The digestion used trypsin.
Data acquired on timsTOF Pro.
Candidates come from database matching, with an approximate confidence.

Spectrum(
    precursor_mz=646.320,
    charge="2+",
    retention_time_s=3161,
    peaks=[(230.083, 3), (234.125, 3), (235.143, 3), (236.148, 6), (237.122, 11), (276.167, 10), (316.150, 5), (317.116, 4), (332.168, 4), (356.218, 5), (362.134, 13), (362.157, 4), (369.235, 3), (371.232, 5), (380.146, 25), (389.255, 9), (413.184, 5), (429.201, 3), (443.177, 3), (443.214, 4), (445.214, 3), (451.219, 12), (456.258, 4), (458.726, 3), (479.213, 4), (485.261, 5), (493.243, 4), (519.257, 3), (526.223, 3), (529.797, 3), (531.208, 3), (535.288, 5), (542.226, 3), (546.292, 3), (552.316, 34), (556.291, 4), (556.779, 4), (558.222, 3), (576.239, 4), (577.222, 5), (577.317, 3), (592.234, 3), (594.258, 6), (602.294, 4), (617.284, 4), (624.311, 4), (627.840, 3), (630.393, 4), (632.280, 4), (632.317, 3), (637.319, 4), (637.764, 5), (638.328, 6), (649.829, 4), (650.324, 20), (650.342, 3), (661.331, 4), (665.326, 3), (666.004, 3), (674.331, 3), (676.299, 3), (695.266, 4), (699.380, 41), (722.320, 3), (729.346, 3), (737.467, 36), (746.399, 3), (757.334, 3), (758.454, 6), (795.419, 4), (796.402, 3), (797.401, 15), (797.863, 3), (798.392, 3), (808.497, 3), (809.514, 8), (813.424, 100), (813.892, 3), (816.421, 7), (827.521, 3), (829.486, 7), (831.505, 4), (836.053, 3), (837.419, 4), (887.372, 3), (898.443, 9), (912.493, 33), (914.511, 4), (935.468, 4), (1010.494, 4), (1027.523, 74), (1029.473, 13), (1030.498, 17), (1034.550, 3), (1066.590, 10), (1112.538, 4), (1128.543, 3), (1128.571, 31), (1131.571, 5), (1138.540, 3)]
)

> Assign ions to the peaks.
276.167 (y2 +TR); 389.255 (y3 +L); 552.316 (y4 +Y); 699.380 (y5 +F); 813.424 (y6 +N); 912.493 (y7 +V); 1027.523 (y8 +D); 1128.571 (y9 +T); 380.146 (b3 +YTD); 479.213 (b4 +V); 535.288 (y4-NH3); 795.419 (y6-H2O); 796.402 (y6-NH3); 1010.494 (y8-NH3); 362.134 (b3-H2O); 576.239 (b5-NH3); 722.320 (b6-H2O); 237.122 (a2); 451.219 (a4); 637.319 (parent-H2O(2+)); 316.150 (internal-TDV)

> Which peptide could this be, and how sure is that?
YTDVNFYLTR (confident, 99%)

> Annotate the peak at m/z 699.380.
The peak at m/z 699.380 is assigned to y5, which represents the last 5 residues (FYLTR), charge 1+.

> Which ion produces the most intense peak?
That peak, m/z 813.424, is y6: the last 6 residues (NFYLTR), charge 1+.

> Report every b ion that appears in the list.
b3 and b4.